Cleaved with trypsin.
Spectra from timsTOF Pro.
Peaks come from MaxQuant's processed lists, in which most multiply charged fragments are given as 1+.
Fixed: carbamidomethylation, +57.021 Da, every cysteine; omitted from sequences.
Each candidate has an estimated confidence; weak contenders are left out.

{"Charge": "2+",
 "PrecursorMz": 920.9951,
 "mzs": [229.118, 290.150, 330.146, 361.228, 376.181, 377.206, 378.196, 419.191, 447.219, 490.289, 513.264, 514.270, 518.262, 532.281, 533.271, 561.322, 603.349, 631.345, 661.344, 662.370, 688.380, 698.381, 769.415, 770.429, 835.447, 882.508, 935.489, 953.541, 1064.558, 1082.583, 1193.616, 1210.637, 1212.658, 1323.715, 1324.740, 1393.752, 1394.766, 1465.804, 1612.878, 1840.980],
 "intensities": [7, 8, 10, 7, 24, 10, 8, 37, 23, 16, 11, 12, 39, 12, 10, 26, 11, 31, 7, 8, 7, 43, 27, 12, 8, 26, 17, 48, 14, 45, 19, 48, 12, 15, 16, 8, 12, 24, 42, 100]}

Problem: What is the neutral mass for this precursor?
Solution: The value is 1839.976 Da, the product of (m/z − 1.00728) and 2.

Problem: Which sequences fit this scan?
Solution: VEFAALQEALAHALTEK (confident, 99%)

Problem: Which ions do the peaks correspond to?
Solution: 1840.980 precursor | 953.541 y9 | 1210.637 y11 | 1082.583 y10 | 698.381 y6 | 1612.878 y15 | 518.262 b5 | 419.191 int(EFAA) | 631.345 b6 | 769.415 y7 | 561.322 y5 | 882.508 y8 | 1465.804 y14 | 376.181 b3 | 447.219 b4 | 1193.616 y11-NH3 | 490.289 y4 | 1323.715 y12 | 1064.558 y10-H2O | 1394.766 y13 | 603.349 a6 | 377.206 y3 | 662.370 y12 2+ | 290.150 int(FAA) | 229.118 b2